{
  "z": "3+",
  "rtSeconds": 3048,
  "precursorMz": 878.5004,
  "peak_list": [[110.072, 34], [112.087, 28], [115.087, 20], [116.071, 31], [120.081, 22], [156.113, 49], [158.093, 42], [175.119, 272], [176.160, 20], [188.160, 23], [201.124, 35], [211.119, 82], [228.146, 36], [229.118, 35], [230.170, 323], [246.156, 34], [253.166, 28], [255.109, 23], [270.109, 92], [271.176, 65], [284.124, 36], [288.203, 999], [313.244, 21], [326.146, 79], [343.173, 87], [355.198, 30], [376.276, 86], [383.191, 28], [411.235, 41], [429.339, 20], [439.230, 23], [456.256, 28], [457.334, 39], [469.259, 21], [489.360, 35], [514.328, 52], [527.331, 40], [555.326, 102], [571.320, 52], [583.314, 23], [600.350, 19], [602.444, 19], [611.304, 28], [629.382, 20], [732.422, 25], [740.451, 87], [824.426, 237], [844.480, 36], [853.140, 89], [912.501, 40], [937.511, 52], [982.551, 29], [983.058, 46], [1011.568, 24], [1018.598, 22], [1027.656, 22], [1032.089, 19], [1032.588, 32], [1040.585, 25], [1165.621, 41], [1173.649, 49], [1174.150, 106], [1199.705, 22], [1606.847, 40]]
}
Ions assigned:
ion	m/z
immonium R-NH3	112.09
y1-NH3+	158.09
y1+	175.12
int DI-CO	201.12
b2-NH3+	211.12
b2+	228.15
int DI	229.12
tag ion	230.17
int PGD	270.11
y2-NH3+	271.18
int PAD	284.12
y2+	288.20
b3-NH3+	326.15
b3+	343.17
int PGDI	383.19
int K[TMT6plex]V-CO	429.34
b4-NH3+	439.23
b4+	456.26
int K[TMT6plex]V	457.33
b9++	469.26
y7++	514.33
a5+	527.33
b5+	555.33
y5+	571.32
b11++	583.31
y9++	600.35
int PGDIVE	611.30
int VGDK[TMT6plex]	629.38
b8+	824.43
b9+	937.51
b17++	982.55
b17++ M+1	983.06
y7+	1027.66
b18++	1032.09
b18++ M+1	1032.59
b11+	1165.62
b21++	1173.65
b21++ M+1	1174.15
y9+	1199.71
b16+	1606.85
Best match: ARDIVPGDIVEVAVGDK[TMT6plex]VPADIR (prob. 75%) or ARDIVPGDIVEVAVGDK[TMT6plex]VPADLR (prob. 25%)
Observed mass: 2632.479 Da

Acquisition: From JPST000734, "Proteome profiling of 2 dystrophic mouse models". The sample material stems from Mus musculus. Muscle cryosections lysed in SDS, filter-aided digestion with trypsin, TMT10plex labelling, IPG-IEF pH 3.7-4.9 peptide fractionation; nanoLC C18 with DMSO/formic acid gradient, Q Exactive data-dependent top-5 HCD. Experimental condition: strain: C57BL/6 background; material: tibialis anterior muscle; health: mixed: healthy and Duchenne muscular dystrophy models; time: 80 weeks of age; multiplexed genotypes: wild type, mdx, mdx52 (3 mice each); fraction: IEF fraction 35. Proteins were proteolysed with trypsin. Tandem mass spectra were obtained on Q Exactive by means of HCD fragmentation.